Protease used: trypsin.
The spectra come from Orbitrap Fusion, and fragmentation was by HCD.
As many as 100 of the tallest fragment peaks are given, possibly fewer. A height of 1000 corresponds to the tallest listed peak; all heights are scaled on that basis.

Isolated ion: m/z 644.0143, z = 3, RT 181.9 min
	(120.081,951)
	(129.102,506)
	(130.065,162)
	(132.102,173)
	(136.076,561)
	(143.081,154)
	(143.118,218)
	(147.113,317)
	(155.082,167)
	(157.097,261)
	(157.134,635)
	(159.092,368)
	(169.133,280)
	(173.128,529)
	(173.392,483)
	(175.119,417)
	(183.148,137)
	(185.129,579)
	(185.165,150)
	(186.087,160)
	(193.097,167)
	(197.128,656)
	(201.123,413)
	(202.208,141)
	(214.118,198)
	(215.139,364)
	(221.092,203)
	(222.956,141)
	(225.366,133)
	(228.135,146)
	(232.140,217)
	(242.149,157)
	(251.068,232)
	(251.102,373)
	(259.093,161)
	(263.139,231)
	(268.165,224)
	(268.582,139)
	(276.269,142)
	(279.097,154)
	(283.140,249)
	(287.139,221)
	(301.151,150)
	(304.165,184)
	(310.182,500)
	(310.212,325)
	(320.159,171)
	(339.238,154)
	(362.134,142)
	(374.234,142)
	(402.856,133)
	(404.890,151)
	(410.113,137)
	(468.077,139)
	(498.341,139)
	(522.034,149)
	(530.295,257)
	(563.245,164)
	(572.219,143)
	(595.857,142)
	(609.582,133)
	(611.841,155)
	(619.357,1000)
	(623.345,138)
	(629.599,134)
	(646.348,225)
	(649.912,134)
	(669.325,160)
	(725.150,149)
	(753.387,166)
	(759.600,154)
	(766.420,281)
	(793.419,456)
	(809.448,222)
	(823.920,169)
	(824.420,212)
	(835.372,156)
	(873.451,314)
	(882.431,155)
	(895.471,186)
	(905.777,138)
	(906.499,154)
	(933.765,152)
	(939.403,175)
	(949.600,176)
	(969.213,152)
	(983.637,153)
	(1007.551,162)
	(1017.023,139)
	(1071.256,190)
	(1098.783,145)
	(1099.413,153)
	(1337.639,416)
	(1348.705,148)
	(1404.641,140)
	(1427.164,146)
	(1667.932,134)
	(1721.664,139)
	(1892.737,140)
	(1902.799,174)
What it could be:
1. ALVPVLPSEEEFPYAIR | 90%
PTMs: none
Chemical formula: C91H140N20O26
Error: -1.9 ppm
Explained intensity: 29%
Bond coverage: 7 of 16
Order not fixed by the main ion series: A1-L2, P4-L6, P7-E10, P13-I16
Ion assignments: [(619.357, "y5"), (120.081, "immonium F"), (157.134, "a2"), (185.129, "b2"), (136.076, "immonium Y"), (310.182, "y5++"), (175.119, "y1"), (1337.639, "y11"), (310.212, "internal LVP"), (873.451, "y15++"), (766.420, "y6"), (824.420, "y14++ isotope"), (895.471, "y7"), (823.920, "y14++"), (669.325, "y11++"), (572.219, "internal PSEEE")]